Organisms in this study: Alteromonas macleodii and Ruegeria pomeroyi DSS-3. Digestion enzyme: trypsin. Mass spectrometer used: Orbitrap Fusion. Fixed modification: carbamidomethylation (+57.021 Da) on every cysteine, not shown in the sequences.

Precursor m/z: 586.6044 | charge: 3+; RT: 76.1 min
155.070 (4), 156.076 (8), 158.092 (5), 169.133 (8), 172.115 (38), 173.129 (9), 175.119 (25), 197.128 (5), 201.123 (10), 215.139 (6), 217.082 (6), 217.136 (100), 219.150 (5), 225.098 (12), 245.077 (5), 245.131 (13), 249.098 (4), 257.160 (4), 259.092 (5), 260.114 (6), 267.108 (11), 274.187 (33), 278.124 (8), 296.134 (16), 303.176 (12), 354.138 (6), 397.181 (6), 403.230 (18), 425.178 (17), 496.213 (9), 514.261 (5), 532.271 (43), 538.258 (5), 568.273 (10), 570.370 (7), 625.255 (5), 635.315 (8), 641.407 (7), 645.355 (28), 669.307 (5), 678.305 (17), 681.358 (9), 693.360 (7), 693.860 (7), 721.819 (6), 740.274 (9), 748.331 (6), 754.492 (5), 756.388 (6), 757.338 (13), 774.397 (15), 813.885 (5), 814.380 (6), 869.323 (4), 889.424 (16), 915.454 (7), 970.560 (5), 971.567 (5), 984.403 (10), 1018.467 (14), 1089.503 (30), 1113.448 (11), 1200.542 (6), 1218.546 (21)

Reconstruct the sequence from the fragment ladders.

A neutral mass of 1756.791 Da follows from the precursor at m/z 586.6044 with charge 3+.

y series from the C-terminal end, starting value H2O + H+ (19.018):
y1 175.119: +156.101 = R
y2 274.187: +99.068 = V
y3 403.230: +129.043 = E
y4 532.271: +129.041 = E
y5 645.355: +113.084 = L/I
y6 774.397: +129.042 = E
y7 889.424: +115.027 = D
y8 1018.467: +129.043 = E
y9 1089.503: +71.036 = A
y10 1218.546: +129.043 = E
From the last y ion up to MH+: 539.25 = residues left unassigned

b series read N-terminus first; origin at a proton (1.007):
b2 245.131: +244.124 = a gap that fits F + P, or L/I + M (order open)
b 669.307: +424.176 = residues left unassigned
b 984.403: +315.096 = residues left unassigned
b 1113.448: +129.045 = E

Joining the ladders at b 245.131 and y 1218.546: 295.13 = residues left unassigned

Combined: <244.124><295.13>EAEDELEEVR. These steps give only the mass of each gap. Mass does not tell L from I, so L stands for either.

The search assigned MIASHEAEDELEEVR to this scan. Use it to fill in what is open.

244.124 = MI (calculated 244.125)
295.13 = ASH (calculated 295.128)
The whole peptide comes to 1756.794 Da, against 1756.791 measured.

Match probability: 0.99
Peak identities: {"y1": 175.119, "y2": 274.187, "y3": 403.230, "y4": 532.271, "y5": 645.355, "y6": 774.397, "y7": 889.424, "y8": 1018.467, "y9": 1089.503, "y10": 1218.546, "y12^2+": 721.819, "y13^2+": 757.338, "y14^2+": 813.885, "b2": 245.131, "b6": 669.307, "b9": 984.403, "b10": 1113.448, "y1-NH3": 158.092, "y2-NH3": 257.160, "y4-H2O": 514.261, "y6-H2O": 756.388, "y10-H2O": 1200.542, "y13-H2O^2+": 748.331, "a2": 217.136, "internal-ED-CO": 217.082, "internal-SH": 225.098, "internal-ED": 245.077, "internal-HE-H2O": 249.098, "internal-EE": 259.092, "internal-HE": 267.108, "internal-ASH-H2O": 278.124, "internal-ASH": 296.134, "internal-SHE": 354.138, "internal-ASHE": 425.178, "y14^2+ isotope": 814.380}